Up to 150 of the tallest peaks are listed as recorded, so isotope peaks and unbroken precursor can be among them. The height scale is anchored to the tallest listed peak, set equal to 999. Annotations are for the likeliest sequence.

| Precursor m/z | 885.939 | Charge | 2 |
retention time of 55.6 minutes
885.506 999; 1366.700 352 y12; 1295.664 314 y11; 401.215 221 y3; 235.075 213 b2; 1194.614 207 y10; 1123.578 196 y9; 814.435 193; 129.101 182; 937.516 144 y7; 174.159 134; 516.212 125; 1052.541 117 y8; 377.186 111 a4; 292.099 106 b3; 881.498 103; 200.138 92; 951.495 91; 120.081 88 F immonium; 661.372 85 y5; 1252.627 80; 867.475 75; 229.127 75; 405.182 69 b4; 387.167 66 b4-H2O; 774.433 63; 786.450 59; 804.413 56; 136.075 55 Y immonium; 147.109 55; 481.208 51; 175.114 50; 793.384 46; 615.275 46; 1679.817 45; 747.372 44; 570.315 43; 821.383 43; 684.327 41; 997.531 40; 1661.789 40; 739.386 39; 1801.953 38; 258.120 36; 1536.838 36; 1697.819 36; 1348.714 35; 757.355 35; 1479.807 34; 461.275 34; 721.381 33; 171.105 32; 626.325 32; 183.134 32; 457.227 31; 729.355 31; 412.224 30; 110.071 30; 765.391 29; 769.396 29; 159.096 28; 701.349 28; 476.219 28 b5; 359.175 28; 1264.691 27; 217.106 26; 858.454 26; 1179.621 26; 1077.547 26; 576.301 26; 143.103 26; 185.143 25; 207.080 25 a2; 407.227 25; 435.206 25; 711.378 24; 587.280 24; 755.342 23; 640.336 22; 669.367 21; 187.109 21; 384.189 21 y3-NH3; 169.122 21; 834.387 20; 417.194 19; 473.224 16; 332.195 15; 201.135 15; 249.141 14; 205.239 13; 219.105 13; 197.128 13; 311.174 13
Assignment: M(ox)SGIATAADYIFIPER
Probability: 0.99
Alternative assignments: n/a
Formula: C79H123N19O25S
Share of listed intensity explained: 37%
Bond coverage: 10 of 15
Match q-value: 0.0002
Observed mass: 1769.863 Da

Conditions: Protease used: trypsin.